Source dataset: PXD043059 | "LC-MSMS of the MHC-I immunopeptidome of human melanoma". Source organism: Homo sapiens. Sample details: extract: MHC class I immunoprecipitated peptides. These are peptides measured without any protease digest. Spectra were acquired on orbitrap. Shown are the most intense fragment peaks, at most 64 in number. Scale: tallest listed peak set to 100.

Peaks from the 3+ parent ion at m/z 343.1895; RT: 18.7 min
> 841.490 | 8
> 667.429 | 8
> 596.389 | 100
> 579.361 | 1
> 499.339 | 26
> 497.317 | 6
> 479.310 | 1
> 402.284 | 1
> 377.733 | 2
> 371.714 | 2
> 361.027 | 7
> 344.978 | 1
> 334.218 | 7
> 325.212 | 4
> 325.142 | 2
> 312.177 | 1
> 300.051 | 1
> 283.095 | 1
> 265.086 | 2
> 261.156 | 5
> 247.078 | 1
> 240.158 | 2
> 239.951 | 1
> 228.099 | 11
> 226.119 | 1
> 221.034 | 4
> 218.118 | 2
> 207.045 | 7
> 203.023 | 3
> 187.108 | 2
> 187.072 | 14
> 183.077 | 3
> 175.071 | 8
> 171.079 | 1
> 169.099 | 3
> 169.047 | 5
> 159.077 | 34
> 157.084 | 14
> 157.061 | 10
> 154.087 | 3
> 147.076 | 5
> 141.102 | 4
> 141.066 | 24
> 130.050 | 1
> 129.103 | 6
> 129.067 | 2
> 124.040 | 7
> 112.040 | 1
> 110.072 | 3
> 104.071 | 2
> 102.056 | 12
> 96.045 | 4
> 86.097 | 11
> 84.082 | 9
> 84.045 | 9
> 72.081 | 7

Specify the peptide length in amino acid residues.
A total of 10 residues.

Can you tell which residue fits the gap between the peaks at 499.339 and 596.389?
Difference 97.050, in line with proline (P) (residue mass 97.053).

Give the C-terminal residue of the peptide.
Valine [V].

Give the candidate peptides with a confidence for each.
GESSAPPRKV, 0.99

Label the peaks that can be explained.
y5 = 596.389, a2 = 159.077, y4 = 499.339, b2 = 187.072, imm(E) = 102.056, int SS-H2O = 157.061, imm(K-NH3) = 84.082, imm(E-H2O) = 84.045, y8 = 841.490, y6 = 667.429, int SS = 175.071, imm(V) = 72.081, y6 2+ = 334.218, int SS-CO = 147.076, int AP-CO = 141.102, int AP = 169.099, y7 2+ = 377.733, y5-NH3 = 579.361, int PPRK = 479.310, y3 = 402.284

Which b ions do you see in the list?
b2.